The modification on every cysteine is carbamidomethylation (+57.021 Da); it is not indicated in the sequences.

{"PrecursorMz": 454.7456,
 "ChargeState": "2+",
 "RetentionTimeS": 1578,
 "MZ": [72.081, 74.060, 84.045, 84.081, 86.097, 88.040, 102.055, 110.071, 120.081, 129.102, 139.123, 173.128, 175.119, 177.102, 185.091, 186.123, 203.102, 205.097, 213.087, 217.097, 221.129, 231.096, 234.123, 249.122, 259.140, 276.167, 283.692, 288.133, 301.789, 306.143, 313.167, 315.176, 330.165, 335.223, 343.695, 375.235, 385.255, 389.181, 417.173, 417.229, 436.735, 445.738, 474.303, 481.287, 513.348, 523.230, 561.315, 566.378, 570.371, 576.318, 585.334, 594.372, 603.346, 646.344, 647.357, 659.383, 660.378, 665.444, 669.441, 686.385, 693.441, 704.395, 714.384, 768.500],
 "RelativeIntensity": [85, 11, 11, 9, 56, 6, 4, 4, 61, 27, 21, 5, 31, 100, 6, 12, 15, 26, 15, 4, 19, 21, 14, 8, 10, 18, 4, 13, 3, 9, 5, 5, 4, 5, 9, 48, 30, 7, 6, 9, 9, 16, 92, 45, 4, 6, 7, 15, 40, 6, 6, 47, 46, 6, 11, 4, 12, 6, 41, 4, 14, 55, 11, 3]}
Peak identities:
72.081,immonium V
74.060,immonium T
84.045,immonium E-H2O
102.055,immonium E
120.081,immonium F
175.119,y1
177.102,a2
203.102,internal-TE-CO
205.097,b2
213.087,internal-TE-H2O
221.129,internal-FT-CO
231.096,internal-TE
249.122,internal-FT
259.140,y2-NH3
276.167,y2
288.133,b3-H2O
306.143,b3
330.165,internal-TEV
343.695,y6-H2O++
375.235,y3
417.173,b4-H2O
417.229,y7-H2O++
445.738,p-H2O++
474.303,y4
585.334,y5-H2O
603.346,y5
686.385,y6-H2O
704.395,y6
Best hit: GFTEVVTR
How sure: near certain
Modified residues: none; Molecular formula: C40H65N11O13; Precursor error: +0.3 ppm; Intensity explained: 60%; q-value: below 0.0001; Protein: Importin N-terminal domain-containing protein (SMACR_02551, A0A8S8ZGY0); Position in protein: 866-873; Organism: Sordaria macrospora; Neutral mass: 907.477 Da

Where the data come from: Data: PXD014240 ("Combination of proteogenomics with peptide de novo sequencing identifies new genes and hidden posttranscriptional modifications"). This sample is of Sordaria macrospora origin. Sample details: strain: R19027 (wild type); genotype: wild type; genome: PRJNA391581; material: mycelium; time: 7 days; medium: BMM liquid medium; method: trypsin digestion, pH 8. For digestion, trypsin was used.